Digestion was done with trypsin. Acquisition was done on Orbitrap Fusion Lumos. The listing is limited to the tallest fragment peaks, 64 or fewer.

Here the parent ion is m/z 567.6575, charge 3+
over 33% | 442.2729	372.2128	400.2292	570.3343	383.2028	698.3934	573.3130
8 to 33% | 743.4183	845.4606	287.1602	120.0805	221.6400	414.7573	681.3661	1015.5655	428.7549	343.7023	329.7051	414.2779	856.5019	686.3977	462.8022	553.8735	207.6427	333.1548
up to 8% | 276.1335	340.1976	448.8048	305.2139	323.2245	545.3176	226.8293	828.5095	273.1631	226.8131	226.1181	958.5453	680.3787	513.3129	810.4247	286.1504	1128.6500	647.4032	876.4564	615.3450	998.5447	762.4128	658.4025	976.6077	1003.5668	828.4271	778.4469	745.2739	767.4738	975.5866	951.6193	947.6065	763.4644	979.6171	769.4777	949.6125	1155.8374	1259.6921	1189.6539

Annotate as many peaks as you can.
400.23 y4 | 513.31 y5 | 570.33 y6 | 698.39 y7 | 845.46 y8 | 958.55 y9 | 1015.57 y10 | 1128.65 y11 | 1259.69 y12 | 442.27 b1 | 221.64 b1^2+ | 573.31 b2 | 287.16 b2^2+ | 686.40 b3 | 343.70 b3^2+ | 743.42 b4 | 372.21 b4^2+ | 856.50 b5 | 428.75 b5^2+ | 1003.57 b6 | 286.15 y3-NH3 | 383.20 y4-NH3 | 681.37 y7-NH3 | 828.43 y8-NH3 | 998.54 y10-NH3 | 414.28 a1 | 545.32 a2 | 658.40 a3 | 828.51 a5 | 226.12 int. PGA | 276.13 int. FQ | 333.15 int. FQG | 120.08 immonium F | 305.21 tag ion

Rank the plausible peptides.
* [TMTpro]-HMLGLFQGIPGAR, 99%

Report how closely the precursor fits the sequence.
From the calculated m/z, 567.6578, an error of -0.6 ppm follows.

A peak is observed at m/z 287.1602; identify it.
m/z 287.1602, ion b2^2+, the first 2 residues (HM), charge 2+.

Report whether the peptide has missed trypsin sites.
The peptide contains none.